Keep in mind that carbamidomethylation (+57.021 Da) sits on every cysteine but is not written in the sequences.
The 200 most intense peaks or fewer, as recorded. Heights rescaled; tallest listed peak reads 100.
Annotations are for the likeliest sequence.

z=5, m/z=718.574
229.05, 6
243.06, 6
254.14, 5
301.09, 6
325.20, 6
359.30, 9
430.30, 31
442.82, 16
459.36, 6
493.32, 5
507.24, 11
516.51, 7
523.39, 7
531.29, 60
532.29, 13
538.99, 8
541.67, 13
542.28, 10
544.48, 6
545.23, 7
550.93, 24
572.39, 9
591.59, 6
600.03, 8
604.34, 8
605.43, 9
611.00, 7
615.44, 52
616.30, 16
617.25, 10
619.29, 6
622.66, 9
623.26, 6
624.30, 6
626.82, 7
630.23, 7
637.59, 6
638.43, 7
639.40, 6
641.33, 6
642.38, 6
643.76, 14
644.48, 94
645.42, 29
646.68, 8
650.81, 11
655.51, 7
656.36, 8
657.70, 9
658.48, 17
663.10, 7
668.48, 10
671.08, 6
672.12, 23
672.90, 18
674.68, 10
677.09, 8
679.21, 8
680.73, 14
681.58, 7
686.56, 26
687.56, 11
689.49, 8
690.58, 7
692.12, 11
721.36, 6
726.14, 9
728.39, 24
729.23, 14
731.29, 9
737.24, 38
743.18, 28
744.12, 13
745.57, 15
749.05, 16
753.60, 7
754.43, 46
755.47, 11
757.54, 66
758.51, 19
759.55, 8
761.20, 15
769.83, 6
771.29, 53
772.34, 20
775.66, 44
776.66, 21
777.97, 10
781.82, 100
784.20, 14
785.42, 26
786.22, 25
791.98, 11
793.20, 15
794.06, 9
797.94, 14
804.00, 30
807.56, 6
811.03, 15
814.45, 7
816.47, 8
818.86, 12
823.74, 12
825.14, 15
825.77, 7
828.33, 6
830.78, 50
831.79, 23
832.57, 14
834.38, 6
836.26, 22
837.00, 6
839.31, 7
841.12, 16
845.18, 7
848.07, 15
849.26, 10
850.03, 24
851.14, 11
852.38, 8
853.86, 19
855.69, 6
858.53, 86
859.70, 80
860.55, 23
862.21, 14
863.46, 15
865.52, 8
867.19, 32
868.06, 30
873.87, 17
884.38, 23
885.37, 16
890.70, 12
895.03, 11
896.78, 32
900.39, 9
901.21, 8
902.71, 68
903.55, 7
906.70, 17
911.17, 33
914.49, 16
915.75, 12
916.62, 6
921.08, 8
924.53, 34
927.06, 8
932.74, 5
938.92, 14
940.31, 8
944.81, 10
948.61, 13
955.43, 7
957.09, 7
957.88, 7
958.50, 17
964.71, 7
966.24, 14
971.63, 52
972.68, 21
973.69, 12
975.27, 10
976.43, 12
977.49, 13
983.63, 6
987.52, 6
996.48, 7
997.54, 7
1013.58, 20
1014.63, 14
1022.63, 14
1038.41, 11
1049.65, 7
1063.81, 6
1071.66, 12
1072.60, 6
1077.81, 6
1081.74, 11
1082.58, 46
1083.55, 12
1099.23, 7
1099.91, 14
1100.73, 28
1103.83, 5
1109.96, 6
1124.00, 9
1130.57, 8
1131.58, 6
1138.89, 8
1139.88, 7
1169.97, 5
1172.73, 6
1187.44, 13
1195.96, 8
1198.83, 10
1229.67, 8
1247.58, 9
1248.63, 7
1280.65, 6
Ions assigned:
mz,ion
359.30,y3
430.30,y4
531.29,y5
532.29,y5 13C
644.48,y6
645.42,y6 13C
757.54,y7
758.51,y7 13C
771.29,b7
772.34,b7 13C
830.78,y22^3
858.53,y8
884.38,b8
885.37,b8 13C
902.71,y24^3
948.61,y17^2
971.63,y9
972.68,y9 13C
996.48,b9-NH3
1081.74,b19^2 or y10-H2O
1198.83,y11
1247.58,b11
1248.63,b11 13C
Peptide: IDNADELLESFLEGFHDESTQVQLTLLTAIVK [0.99]
Mods: none | Elemental formula: C160H254N38O55 | Calculated monoisotopic mass: 3587.8247 Da | Share of listed intensity explained: 25% | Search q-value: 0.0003 | Residues the ladder does not order: I1-L7, E9-S10, L12-F15, H16-Q21, V22-Q23, I30-K32

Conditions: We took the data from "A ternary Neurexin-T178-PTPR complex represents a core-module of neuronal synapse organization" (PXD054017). The study covers Mus musculus and Rattus norvegicus. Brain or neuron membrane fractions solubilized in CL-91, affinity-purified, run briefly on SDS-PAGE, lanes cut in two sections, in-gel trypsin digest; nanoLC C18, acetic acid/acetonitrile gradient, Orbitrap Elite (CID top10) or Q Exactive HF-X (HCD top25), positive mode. The proteins underwent trypsin digestion. Fragmentation was carried out by CID. Low-resolution MS/MS; allow 0.5 m/z on fragment masses.